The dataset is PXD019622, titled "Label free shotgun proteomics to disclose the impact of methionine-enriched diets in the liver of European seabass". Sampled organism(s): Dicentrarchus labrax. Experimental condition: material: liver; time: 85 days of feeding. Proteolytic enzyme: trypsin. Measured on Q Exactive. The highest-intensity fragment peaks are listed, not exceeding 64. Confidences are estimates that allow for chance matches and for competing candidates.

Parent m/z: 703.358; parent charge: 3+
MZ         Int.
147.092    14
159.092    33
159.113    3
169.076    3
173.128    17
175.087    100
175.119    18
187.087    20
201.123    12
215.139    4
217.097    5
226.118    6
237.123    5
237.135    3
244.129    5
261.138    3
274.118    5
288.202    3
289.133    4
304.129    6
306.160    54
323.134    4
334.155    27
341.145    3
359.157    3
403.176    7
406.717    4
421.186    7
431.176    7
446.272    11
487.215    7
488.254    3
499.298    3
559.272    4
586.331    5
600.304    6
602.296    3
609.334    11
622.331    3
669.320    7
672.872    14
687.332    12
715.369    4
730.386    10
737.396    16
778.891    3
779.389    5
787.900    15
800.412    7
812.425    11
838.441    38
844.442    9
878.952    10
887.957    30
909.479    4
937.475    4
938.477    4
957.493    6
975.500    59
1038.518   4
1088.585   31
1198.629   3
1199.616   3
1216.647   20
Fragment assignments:
ion	m/z
y8	975.500
a2	306.160
y7	838.441
imm. W	159.092
y9	1088.585
y15++	887.957
b2	334.155
y10	1216.647
y1	175.119
SI-CO internal	173.128
y6	737.396
y13++	787.900
y11++	672.872
SI internal	201.123
y5	609.334
y4	446.272
y15-H2O++	878.952
y12++	730.386
y14++	844.442
DDKQ internal	487.215
SIDD internal	431.176
b3	421.186
b3-H2O	403.176
y8-H2O	957.493
DK internal	244.129
y13-NH3++	779.389
WS internal	274.118
DDK internal	359.157
y13-H2O++	778.891
y10-H2O	1198.629
y8++	488.254
y10-NH3	1199.616
y2	288.202
Possible identities: {"FWSIDDKQIHTQYSALR": "99%"}
Modified residues: none | Elemental formula: C96H142N26O28 | Calculated monoisotopic mass: 2107.0487 Da | Share of listed intensity explained: 65% | Bond coverage: 14 of 16 | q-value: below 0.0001 | Protein match: 4-hydroxyphenylpyruvate dioxygenase (hpda, A0A8C4GVK9) | Position in protein: 210-226 | Species: Dicentrarchus labrax | Measured neutral mass: 2107.052 Da | Order not shown by the fragments: F1-W2, S14-A15